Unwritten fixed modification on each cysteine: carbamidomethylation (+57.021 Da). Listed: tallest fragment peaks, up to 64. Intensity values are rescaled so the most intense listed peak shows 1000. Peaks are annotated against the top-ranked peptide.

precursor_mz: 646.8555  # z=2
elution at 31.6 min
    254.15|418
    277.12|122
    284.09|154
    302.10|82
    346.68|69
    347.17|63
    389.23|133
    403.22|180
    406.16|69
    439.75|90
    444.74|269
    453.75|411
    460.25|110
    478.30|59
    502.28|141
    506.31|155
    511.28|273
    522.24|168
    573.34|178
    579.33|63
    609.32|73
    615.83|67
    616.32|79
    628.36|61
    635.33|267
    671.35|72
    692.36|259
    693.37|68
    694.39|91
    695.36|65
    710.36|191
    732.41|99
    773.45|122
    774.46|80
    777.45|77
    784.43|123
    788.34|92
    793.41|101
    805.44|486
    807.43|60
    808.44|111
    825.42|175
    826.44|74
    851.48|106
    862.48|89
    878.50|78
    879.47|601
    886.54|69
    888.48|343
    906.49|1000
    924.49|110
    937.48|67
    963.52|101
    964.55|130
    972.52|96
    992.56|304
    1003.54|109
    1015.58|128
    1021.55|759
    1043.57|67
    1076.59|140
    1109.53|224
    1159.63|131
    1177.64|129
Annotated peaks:
m/z 254.15: b3-H2O
m/z 444.74: b9-H2O++
m/z 453.75: b9++
m/z 502.28: y10-H2O++
m/z 511.28: y10++
m/z 635.33: int(PVMGHL)
m/z 694.39: y7
m/z 793.41: b8
m/z 807.43: y8-H2O
m/z 825.42: y8
m/z 878.50: a9
m/z 888.48: b9-H2O
m/z 906.49: b9
m/z 924.49: y9
m/z 963.52: b10
m/z 1003.54: y10-H2O
m/z 1021.55: y10
m/z 1076.59: b11
m/z 1159.63: b12-H2O
m/z 1177.64: b12
Sequence: ASIPVMGHLGLTP
Match probability: 99%
Modifications: none | Monoisotopic mass: 1291.6958 Da | Intensity explained: 47% | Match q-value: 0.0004 | From protein: 3-methyl-2-oxobutanoate hydroxymethyltransferase (panB, Q1DAN9) | Protein positions: 132-144 | Organism: Myxococcus xanthus | Precursor neutral mass: 1291.696 Da | Specificity: one end was not made by the enzyme | Order not fixed by the main ion series: A1-I3, G7-H8

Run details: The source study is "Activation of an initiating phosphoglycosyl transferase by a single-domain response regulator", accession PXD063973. Source species: Myxococcus xanthus DK 1622. The sample: strain: DK1622 background; material: cells. Proteins were digested with trypsin. Run on Orbitrap Exploris 480, fragmented with HCD.